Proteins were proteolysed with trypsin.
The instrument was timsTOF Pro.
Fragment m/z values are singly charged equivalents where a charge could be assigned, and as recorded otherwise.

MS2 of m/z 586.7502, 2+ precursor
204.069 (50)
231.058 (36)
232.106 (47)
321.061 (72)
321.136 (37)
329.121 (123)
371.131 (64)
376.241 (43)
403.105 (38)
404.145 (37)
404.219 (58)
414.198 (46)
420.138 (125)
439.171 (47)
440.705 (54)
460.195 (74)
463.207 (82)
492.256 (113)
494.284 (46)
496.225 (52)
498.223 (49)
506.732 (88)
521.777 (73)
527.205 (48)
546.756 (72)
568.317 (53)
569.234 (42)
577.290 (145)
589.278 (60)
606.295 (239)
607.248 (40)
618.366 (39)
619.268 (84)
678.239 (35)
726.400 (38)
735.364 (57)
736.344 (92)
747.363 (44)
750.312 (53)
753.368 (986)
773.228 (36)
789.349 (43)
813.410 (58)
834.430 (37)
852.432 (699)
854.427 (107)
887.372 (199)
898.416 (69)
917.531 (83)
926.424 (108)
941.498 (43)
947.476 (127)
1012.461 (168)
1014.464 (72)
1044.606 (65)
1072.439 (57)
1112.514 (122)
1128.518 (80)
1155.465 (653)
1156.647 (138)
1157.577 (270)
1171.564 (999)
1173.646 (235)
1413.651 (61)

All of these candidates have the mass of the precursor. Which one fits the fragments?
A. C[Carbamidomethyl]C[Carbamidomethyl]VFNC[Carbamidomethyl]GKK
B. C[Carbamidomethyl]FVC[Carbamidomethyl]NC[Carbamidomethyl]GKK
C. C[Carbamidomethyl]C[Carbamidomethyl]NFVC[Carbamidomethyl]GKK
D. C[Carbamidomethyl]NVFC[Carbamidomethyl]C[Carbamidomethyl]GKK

Choice A (C[Carbamidomethyl]C[Carbamidomethyl]VFNC[Carbamidomethyl]GKK).

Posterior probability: 99%
Explained peaks: 492.26 = y(4)+ | 606.30 = y(5)+ | 753.37 = y(6)+ | 852.43 = y(7)+ | 1012.46 = y(8)+ | 506.73 = y(8)++ | 321.06 = b(2)+ | 420.14 = b(3)+ | 589.28 = y(5)-NH3+ | 736.34 = y(6)-NH3+ | 498.22 = y(8)-NH3++ | 460.20 = int NC[Carbamidomethyl]GK